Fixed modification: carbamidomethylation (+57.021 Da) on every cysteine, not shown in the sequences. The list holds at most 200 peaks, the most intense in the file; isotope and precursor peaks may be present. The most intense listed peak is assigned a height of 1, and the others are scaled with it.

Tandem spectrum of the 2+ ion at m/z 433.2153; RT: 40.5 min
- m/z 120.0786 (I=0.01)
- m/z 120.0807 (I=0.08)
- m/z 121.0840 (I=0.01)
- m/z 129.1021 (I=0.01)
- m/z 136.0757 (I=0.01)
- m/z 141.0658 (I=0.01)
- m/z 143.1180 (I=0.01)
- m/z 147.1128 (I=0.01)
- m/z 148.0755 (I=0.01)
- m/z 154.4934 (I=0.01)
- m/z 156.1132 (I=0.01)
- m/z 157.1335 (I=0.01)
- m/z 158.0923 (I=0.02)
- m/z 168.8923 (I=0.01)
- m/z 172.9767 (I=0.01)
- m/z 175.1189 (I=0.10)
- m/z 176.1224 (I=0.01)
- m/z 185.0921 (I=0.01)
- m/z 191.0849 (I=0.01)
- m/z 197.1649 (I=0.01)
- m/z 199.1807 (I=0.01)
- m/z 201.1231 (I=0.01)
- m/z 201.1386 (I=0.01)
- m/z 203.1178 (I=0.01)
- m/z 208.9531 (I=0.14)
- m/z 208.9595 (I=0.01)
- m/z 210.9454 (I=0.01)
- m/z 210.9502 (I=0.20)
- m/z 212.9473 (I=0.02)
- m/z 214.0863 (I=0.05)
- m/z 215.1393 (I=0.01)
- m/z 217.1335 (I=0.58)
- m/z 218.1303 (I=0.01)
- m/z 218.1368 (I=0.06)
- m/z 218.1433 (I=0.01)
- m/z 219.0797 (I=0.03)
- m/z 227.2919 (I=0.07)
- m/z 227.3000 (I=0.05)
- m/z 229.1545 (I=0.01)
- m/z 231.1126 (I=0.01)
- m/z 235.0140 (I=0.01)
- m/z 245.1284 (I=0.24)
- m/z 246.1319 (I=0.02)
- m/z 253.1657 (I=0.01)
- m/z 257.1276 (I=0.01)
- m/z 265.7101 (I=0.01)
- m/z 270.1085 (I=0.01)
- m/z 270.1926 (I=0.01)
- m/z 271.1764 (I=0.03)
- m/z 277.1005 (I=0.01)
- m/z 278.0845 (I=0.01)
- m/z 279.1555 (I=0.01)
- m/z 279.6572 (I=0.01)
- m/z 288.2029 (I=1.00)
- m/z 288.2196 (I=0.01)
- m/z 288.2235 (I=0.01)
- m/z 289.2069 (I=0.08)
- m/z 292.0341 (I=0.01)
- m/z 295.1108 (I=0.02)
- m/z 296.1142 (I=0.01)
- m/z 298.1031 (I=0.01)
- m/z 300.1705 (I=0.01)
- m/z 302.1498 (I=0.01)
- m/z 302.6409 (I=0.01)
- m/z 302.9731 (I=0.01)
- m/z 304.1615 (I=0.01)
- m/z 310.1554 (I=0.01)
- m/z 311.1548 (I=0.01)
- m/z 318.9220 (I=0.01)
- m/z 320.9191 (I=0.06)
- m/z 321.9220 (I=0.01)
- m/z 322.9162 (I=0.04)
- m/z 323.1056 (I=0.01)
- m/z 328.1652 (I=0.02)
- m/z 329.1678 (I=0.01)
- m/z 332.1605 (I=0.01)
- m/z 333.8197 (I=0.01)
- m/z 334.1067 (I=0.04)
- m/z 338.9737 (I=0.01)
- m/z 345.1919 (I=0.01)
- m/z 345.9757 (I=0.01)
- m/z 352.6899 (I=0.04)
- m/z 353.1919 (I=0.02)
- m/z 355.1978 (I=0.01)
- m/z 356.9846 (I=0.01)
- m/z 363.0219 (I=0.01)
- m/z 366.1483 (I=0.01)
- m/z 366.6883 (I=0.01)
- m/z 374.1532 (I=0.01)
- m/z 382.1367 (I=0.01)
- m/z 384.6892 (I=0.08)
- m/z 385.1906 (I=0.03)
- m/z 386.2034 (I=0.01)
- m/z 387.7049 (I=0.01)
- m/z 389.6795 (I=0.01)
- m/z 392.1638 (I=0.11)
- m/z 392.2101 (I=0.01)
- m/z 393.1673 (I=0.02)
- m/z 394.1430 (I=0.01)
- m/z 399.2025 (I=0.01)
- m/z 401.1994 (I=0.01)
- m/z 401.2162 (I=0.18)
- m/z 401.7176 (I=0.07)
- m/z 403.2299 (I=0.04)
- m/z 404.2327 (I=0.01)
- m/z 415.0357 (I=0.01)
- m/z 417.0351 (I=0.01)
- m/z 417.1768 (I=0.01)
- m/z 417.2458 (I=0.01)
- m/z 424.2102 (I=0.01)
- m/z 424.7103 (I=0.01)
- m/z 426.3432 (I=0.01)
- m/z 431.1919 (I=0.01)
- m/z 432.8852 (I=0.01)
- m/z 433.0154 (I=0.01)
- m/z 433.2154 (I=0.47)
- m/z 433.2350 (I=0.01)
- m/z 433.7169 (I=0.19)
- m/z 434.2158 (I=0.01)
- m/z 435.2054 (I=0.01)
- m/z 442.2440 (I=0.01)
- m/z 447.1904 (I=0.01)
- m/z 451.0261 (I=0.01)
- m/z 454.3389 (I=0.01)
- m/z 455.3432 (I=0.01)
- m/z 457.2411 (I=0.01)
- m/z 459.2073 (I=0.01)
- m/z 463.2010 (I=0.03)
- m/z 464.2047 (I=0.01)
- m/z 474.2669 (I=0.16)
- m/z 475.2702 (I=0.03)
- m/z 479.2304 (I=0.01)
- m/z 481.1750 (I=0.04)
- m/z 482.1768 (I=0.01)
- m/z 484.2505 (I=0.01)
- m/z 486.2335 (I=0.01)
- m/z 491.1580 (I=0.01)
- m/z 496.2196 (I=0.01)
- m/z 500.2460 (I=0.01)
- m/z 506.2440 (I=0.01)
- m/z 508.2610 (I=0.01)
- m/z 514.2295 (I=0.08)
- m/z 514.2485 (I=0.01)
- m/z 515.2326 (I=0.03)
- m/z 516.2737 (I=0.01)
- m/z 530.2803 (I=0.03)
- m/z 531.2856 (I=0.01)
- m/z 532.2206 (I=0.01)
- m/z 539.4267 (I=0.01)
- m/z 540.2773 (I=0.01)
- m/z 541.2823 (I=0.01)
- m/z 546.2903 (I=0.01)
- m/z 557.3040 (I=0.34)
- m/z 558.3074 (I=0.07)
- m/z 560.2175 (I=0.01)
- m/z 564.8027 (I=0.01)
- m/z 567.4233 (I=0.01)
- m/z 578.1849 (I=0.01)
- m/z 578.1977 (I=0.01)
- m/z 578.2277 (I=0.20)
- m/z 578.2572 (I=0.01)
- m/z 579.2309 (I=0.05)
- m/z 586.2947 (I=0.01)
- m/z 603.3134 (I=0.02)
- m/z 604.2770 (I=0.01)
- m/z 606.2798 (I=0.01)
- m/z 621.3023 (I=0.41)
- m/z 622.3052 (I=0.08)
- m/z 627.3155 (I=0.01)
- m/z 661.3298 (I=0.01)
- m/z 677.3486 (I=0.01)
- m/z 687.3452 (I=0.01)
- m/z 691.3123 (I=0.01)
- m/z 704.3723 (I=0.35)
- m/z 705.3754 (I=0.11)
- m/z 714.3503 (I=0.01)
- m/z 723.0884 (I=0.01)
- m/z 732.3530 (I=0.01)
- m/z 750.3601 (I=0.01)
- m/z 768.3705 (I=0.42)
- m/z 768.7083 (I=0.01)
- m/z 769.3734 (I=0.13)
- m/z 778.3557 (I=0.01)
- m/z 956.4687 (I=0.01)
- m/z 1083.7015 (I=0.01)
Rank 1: PFM[Oxidation]ADIR 0.99
Formula: C38H60N10O11S
Calculated monoisotopic mass: 864.4164 Da
Cleavages seen: 6 of 6
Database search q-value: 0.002
From protein: Filamin-A (FLNA, P21333)
Residues: 658-664
Species: Homo sapiens
Measured neutral mass: 864.416 Da
Peptide ends: one end was not made by the enzyme
Residues the ladder does not order: none
Explained peaks: 175.1189: y1 | 288.2029: y2 | 403.2299: y3 | 474.2669: y4 | 621.3023: y5 | 311.1548: y5++ | 768.3705: y6 | 384.6892: y6++ | 245.1284: b2 | 392.1638: b3 | 463.2010: b4 | 578.2277: b5 | 691.3123: b6 | 158.0923: y1-NH3 | 270.1926: y2-H2O | 271.1764: y2-NH3 | 386.2034: y3-NH3 | 457.2411: y4-NH3 | 557.3040: y5-CH4SO | 604.2770: y5-NH3 | 279.1555: y5-CH4SO++ | 302.1498: y5-H2O++ | 302.6409: y5-NH3++ | 704.3723: y6-CH4SO | 750.3601: y6-H2O | 352.6899: y6-CH4SO++ | 328.1652: b3-CH4SO | 374.1532: b3-H2O | 399.2025: b4-CH4SO | 514.2295: b5-CH4SO | 560.2175: b5-H2O | 627.3155: b6-CH4SO | 217.1335: a2 | 435.2054: a4 | 401.2162: prec-CH4SO++ | 424.2102: prec-H2O++ | 433.2154: prec++ | 191.0849: int M[Oxidation]A-CO | 219.0797: int M[Oxidation]A | 295.1108: int FM[Oxidation] | 334.1067: int M[Oxidation]AD | 366.1483: int FM[Oxidation]A | 447.1904: int M[Oxidation]ADI | 481.1750: int FM[Oxidation]AD | 120.0807: imm(F) | 121.0840: imm(F) 13C | 176.1224: y1 13C | 218.1368: a2 13C | 246.1319: b2 13C | 279.6572: y5-CH4SO++ 13C | 289.2069: y2 13C | 296.1142: int FM[Oxidation] 13C | 329.1678: b3-CH4SO 13C | 353.1919: y6-CH4SO++ 13C | 385.1906: y6++ 13C | 393.1673: b3 13C | 401.7176: prec-CH4SO++ 13C | 404.2327: y3 13C | 424.7103: prec-H2O++ 13C | 433.7169: prec++ 13C | 434.2158: prec++ 13C2 | 464.2047: b4 13C | 475.2702: y4 13C | 482.1768: int FM[Oxidation]AD 13C | 515.2326: b5-CH4SO 13C | 558.3074: y5-CH4SO 13C | 579.2309: b5 13C | 622.3052: y5 13C | 705.3754: y6-CH4SO 13C | 769.3734: y6 13C

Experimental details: Species of origin: Homo sapiens. Carotid endarterectomy specimens from symptomatic and asymptomatic patients were dissected into the maximally diseased plaque zone and adjacent marginal zones. Extracellular vesicles were isolated from each region and profiled by label-free proteomics alongside a subset of intact tissues. The aim is to see how the plaque vesicle proteome differs by symptom status and tissue region. enzyme=trypsin. Instrument: Orbitrap Exploris 480, HCD.